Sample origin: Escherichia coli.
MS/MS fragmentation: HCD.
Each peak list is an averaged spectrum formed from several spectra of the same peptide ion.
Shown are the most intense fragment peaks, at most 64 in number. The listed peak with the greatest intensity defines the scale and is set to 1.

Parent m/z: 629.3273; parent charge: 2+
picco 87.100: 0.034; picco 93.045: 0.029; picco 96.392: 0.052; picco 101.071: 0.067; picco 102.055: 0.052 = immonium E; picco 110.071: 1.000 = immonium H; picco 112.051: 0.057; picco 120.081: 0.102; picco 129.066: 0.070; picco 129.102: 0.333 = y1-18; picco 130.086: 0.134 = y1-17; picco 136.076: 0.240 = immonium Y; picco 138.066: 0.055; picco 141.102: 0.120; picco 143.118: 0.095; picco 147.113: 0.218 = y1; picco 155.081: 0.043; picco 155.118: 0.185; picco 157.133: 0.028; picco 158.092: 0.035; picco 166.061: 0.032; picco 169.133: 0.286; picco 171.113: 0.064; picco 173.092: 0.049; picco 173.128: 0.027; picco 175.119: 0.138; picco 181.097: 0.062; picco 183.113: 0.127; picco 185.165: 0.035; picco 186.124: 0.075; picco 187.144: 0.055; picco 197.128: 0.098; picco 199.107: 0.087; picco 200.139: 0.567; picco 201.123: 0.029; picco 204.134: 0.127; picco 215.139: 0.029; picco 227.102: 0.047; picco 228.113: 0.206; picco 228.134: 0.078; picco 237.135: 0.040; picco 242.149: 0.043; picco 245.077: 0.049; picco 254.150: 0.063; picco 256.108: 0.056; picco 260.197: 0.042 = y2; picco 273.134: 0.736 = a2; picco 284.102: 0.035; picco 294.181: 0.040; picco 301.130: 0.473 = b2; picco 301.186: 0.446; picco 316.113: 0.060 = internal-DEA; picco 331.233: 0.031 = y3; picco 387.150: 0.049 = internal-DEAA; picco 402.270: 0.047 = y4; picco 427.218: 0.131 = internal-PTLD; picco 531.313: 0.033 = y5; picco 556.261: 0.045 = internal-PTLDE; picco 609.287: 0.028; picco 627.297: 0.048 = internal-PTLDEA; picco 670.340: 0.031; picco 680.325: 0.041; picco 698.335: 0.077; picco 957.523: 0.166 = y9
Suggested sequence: HYPTLDEAAIK
Probability: 99%
Close rivals: none
Modifications: none
Calculated mass: 1256.6401 Da
Share of listed intensity explained: 48%
Bond coverage: 6 of 10
Order not shown by the fragments: H1-Y2, P3-D6